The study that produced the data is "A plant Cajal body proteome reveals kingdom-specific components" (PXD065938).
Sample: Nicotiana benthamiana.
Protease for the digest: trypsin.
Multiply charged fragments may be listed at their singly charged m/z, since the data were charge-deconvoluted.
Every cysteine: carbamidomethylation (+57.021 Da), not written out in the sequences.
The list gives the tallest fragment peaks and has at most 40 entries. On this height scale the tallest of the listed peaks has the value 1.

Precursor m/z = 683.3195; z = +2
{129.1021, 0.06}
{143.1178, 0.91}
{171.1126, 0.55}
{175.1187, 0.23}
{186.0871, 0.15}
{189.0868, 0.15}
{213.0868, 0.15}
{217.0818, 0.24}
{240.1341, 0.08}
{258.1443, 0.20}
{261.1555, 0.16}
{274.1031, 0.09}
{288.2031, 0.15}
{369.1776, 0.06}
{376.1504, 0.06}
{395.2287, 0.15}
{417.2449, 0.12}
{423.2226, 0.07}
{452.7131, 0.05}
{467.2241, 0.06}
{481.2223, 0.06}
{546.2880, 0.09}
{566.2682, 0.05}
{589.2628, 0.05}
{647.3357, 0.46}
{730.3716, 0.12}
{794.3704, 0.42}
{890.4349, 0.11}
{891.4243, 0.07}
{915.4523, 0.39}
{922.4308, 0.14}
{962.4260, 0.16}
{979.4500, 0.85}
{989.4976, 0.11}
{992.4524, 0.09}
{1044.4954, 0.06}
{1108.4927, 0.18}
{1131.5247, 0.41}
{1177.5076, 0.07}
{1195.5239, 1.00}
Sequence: AVSEGQM[Oxidation]TEELR
Confidence: 99%
Modified residues: oxidation on M7
Calculated mass: 1364.6242 Da
Share of listed intensity explained: 87%
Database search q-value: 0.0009
Residues whose order the peaks leave open: A1-V2
Labelled peaks:
- y1 +R, 175.12
- y2 +L, 288.20
- y3 +E, 417.24
- y4 +E, 546.29
- y5 +T, 647.34
- y6 +M[Oxidation], 794.37
- y7 +Q, 922.43
- y8 +G, 979.45
- y9 +E, 1108.49
- y10 +S, 1195.52
- b2 +AV, 171.11
- b3 +S, 258.14
- y6-CH4SO, 730.37
- y7-H2O²⁺, 452.71
- y8-CH4SO, 915.45
- y8-NH3, 962.43
- y8-H2O²⁺, 481.22
- y9-CH4SO, 1044.50
- y10-CH4SO, 1131.52
- y10-H2O, 1177.51
- y10-H2O²⁺, 589.26
- b3-H2O, 240.13
- b4-H2O, 369.18
- a2, 143.12
- int. GQ, 186.09
- int. SE-CO, 189.09
- int. SE, 217.08
- int. SEG, 274.10